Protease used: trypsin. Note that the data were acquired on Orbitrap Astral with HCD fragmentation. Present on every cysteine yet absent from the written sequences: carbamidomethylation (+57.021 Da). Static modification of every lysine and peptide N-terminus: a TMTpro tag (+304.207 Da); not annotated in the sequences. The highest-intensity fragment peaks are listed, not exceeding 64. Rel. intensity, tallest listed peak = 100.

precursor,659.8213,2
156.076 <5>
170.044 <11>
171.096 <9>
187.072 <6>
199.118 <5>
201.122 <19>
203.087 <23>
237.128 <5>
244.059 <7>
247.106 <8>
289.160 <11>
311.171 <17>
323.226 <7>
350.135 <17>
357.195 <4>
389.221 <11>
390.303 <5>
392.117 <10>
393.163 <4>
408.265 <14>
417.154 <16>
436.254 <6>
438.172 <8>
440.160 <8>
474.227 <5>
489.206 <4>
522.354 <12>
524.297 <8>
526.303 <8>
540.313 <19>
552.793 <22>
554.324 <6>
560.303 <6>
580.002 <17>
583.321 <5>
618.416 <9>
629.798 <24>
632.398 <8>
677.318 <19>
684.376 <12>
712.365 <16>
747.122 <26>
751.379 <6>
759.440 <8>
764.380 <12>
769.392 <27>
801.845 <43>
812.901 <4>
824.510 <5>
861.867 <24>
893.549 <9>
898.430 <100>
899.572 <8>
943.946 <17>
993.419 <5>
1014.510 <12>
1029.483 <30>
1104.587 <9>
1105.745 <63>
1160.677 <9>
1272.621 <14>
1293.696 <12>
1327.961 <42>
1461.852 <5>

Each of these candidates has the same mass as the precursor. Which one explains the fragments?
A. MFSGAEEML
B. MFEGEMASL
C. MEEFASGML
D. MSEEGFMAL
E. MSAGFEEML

The peptide is MFEGEMASL (B). Count the b and y ions that match: 2 for A, 6 for B, 1 for C, 1 for D and 1 for E.

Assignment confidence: confident
Peak annotations: 898.430 b5, 1029.483 b6, 769.392 b4, 201.122 y2-H2O, 712.365 b3, 408.265 a1, 684.376 a3, 436.254 b1, 751.379 b4-H2O, 583.321 b2